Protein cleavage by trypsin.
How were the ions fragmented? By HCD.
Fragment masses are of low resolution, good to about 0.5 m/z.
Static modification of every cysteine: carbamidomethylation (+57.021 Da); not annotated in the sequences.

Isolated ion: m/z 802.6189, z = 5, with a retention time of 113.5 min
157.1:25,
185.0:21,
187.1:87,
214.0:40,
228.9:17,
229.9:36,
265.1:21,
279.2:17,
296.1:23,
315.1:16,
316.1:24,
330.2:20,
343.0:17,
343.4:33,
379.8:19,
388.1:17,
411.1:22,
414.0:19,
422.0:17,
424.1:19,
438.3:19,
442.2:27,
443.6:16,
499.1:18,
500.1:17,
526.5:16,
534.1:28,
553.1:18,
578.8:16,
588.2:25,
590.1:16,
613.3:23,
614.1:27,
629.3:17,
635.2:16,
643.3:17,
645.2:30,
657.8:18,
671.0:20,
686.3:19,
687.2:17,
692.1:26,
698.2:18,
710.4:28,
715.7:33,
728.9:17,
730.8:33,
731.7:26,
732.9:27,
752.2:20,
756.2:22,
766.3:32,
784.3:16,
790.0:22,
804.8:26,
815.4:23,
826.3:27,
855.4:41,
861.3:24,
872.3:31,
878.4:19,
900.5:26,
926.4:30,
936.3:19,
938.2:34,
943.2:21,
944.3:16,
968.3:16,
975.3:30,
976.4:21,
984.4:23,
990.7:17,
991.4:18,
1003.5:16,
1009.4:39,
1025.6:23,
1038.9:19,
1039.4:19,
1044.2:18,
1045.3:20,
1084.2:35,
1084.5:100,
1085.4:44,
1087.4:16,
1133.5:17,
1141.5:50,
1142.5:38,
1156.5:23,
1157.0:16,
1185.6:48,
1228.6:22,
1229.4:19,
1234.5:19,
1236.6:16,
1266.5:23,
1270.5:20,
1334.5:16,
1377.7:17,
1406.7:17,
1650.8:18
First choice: no peptide assigned
Neutral mass: 4008.058 Da